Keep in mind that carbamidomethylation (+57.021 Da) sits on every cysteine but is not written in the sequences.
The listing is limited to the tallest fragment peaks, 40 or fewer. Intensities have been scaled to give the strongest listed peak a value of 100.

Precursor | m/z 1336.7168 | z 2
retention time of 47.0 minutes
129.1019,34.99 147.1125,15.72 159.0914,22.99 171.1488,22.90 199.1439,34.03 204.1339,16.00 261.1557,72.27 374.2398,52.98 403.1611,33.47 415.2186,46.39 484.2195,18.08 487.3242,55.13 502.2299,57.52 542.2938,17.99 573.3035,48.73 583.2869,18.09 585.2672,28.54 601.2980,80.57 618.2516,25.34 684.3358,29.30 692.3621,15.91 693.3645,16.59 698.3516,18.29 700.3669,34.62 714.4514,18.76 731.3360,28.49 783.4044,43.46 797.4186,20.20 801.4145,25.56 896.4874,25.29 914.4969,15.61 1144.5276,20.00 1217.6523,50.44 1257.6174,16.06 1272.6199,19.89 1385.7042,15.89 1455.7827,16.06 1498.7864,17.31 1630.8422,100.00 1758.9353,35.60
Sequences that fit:
1. VVTDWVTIKPNTTPENYNILIGGK (secure)
Mods: none
Molecular formula: C122H194N30O37
Calculated monoisotopic mass: 2671.4221 Da
Error: -1.1 ppm
Backbone bonds with an ion: 14 of 23
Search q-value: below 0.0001
Observed mass: 2671.419 Da
Ions assigned: 129.1019 y1-H2O, 147.1125 y1, 159.0914 imm W, 171.1488 a2, 199.1439 b2, 204.1339 y2, 261.1557 y3, 374.2398 y4, 403.1611 internal TDW, 415.2186 b4, 487.3242 y5, 502.2299 internal VTDW, 573.3035 a5, 583.2869 b5-H2O, 601.2980 b5, 618.2516 internal PENYN, 700.3669 b6, 714.4514 y7, 731.3360 internal PENYNI, 783.4044 b7-H2O, 801.4145 b7, 896.4874 b8-H2O, 914.4969 b8, 1217.6523 y11, 1455.7827 b13, 1630.8422 y15, 1758.9353 y16

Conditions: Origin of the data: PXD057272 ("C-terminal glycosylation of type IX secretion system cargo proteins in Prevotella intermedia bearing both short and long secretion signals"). In terms of species, the sample is from Prevotella intermedia ATCC 25611 = DSM 20706. Recorded for this sample: strain: ATCC 25611; medium: brain-heart infusion and tryptic soy broth with hemin, vitamin K and cysteine; time: 24 h growth. Peptides were generated by digestion with trypsin. Spectrometer: Orbitrap Fusion Lumos.